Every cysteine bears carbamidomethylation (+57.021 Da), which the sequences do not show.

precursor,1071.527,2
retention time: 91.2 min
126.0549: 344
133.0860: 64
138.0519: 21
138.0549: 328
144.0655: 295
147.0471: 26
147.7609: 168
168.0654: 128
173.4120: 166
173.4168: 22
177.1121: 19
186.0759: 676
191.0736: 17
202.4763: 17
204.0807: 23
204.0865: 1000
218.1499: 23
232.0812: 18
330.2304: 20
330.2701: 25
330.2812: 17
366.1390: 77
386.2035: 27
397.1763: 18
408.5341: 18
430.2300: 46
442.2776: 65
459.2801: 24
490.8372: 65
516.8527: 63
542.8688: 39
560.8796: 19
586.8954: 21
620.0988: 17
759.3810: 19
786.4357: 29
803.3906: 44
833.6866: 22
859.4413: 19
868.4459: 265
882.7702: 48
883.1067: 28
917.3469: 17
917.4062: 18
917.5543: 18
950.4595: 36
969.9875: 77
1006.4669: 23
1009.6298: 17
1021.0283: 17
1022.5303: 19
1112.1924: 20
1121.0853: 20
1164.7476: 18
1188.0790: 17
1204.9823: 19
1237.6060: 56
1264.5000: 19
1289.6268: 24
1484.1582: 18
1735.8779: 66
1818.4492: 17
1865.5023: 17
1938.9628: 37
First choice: LGN[+203.0794]T[+203.0794]ISSLFGGGTTPDAK
How sure: 35%
Precursor neutral mass: 2141.039 Da
Peak annotations:
mz,ion
218.1499,y2
430.2300,y4
803.3906,y9
950.4595,y10
1006.4669,y17-NH3^2
1237.6060,y13

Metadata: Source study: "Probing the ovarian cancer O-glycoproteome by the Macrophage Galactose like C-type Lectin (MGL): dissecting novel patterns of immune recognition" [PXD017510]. Taxonomy: Homo sapiens. Cell lysate or neuraminidase-treated conditioned medium digested with trypsin, C18 cleanup, neuraminidase, VVA lectin weak affinity chromatography enrichment of Tn glycopeptides, StageTip desalting; nanoLC Orbitrap Fusion with top-5 HCD and ETD fragmentation. Experimental condition: strain: OVCAR-3; material: total cell lysate; genotype: COSMC knockout (SimpleCell); medium: RPMI 1640 with 10% fetal calf serum; health: ovarian cancer; extract: VVA lectin weak affinity chromatography Tn-glycopeptide enrichment. Protease: trypsin. The fragmentation method was HCD, and the measurements were made on Orbitrap Fusion.